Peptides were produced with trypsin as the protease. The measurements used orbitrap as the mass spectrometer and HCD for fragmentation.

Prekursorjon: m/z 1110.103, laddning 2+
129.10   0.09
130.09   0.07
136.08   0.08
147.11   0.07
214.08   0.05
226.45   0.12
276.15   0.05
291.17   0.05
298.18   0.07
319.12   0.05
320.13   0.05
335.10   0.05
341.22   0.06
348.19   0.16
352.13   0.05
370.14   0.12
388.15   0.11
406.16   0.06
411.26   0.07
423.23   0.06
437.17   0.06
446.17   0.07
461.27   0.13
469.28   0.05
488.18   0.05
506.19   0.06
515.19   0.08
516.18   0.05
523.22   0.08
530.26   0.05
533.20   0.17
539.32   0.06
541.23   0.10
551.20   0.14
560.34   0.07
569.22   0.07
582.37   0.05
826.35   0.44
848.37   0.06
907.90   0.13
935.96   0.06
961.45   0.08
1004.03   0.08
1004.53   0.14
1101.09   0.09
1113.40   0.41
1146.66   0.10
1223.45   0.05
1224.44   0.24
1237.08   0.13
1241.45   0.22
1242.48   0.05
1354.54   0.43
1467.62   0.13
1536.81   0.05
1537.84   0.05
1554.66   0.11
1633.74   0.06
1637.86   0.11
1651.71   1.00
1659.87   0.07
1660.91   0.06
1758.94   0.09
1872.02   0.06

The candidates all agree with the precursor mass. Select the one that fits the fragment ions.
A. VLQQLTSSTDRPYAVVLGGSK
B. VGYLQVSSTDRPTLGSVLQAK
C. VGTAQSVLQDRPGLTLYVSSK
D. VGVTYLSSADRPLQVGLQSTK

VLQQLTSSTDRPYAVVLGGSK, candidate A. Ion types: b and y; matched: 15 for A, 1 for B, 1 for C and 1 for D.

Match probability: 0.99
Peak labels: {"y1": 147.11, "y3": 291.17, "y4": 348.19, "y5": 461.27, "y6": 560.34, "y11": 1146.66, "y15": 1536.81, "y16": 1637.86, "y19++": 1004.03, "b3": 341.22, "b4": 469.28, "b5": 582.37, "b15": 1659.87, "b16": 1758.94, "b17": 1872.02, "y1-H2O": 129.10, "y1-NH3": 130.09, "parent-H2O++": 1101.09, "imm. Y": 136.08, "y19++ isotope": 1004.53}